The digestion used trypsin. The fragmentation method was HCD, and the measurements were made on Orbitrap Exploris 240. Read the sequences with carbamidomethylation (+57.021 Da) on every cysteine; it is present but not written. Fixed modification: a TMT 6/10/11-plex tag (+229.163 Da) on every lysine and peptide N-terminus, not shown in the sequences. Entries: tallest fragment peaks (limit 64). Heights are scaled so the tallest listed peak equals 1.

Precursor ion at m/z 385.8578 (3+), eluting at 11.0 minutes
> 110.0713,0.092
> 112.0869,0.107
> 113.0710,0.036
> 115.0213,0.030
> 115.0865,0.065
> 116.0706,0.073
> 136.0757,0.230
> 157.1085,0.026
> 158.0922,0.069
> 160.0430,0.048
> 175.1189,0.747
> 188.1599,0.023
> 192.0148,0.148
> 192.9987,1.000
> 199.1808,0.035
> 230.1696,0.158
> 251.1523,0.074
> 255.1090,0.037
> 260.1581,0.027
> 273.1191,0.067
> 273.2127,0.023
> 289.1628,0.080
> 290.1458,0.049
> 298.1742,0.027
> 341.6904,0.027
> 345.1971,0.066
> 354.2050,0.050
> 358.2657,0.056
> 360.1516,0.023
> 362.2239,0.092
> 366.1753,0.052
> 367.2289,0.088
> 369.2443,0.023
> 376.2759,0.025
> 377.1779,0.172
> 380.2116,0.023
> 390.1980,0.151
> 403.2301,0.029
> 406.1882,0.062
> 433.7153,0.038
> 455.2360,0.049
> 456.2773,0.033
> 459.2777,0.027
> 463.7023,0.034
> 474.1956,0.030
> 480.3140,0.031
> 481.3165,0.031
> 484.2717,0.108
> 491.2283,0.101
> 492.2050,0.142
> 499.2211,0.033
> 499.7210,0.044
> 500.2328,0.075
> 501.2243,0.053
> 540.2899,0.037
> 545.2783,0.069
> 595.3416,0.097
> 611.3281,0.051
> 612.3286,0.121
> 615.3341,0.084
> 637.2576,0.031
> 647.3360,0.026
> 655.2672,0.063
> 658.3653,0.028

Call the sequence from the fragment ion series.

With a charge of 3+, the precursor at m/z 385.8578 amounts to 1154.552 Da as a neutral molecule.

y series from the C-terminal end, starting value H2O + H+ (19.018):
y1 175.1189: +156.1011 = R
y2 290.1458: +115.0269 = D
y3 377.1779: +87.0321 = S
y4 492.2050: +115.0271 = D
y5 655.2672: +163.0622 = Y
What is left from the last y ion to MH+: 500.29 = a gap (could be D + R, after taking off the terminal +229.16, in either order)

Together the steps give (500.29 Da)YDSDR, with each open stretch written as its mass.

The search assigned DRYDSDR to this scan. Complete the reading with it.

500.29 Da is [TMT6plex]-DR, whose residues add up to 500.291.
The peptide's calculated mass is 1154.552 Da.

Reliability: 0.99
Annotated peaks: 112.0869: imm R-NH3 | 136.0757: imm Y | 157.1085: y1-H2O | 158.0922: y1-NH3 | 175.1189: y1 | 230.1696: intact tag | 251.1523: b2(2+) | 273.1191: y2-NH3 | 290.1458: y2 | 345.1971: b1 | 360.1516: y3-NH3 | 377.1779: y3 | 390.1980: b4(2+) | 406.1882: y6(2+) | 433.7153: b5(2+) | 474.1956: y4-H2O | 484.2717: b2-NH3 | 491.2283: b6(2+) | 492.2050: y4 | 637.2576: y5-H2O | 647.3360: b3-NH3 | 655.2672: y5